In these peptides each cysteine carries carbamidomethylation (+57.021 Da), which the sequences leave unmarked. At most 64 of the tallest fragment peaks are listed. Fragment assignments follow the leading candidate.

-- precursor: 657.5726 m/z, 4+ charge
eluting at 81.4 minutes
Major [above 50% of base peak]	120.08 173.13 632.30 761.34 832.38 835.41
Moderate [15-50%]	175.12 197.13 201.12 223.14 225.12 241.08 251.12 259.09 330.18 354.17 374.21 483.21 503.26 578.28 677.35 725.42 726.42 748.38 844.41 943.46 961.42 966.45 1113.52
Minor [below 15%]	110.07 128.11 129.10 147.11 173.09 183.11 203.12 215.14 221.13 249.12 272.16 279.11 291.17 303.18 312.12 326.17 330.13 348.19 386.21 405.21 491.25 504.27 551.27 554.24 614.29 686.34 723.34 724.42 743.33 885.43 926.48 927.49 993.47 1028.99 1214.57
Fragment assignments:
110.07: H immonium
129.10: y(1)-H2O
147.11: y(1)
173.13: a(2)
183.11: b(2)-H2O
201.12: b(2)
291.17: y(3)
405.21: y(4)
504.27: y(5)
885.43: y(16)++
993.47: y(9)
1028.99: y(19)++
Best hit: SIELQATDGHDRPLTDCTIVNSGK (confidence 90%)
Theoretical neutral mass: 2626.2657 Da | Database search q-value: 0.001 | Source protein: Peptidyl-prolyl cis-trans isomerase C (Ppic, P30412) | Position in protein: 175-198 | Measured neutral mass: 2626.261 Da

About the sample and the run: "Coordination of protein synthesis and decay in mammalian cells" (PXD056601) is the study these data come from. Sample species: Mus musculus. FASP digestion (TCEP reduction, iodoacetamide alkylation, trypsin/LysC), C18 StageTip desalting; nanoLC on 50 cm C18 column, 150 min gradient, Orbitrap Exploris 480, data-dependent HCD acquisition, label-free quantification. Enzyme: trypsin. Mass spectrometer: Orbitrap Exploris 480. Fragmentation method: HCD.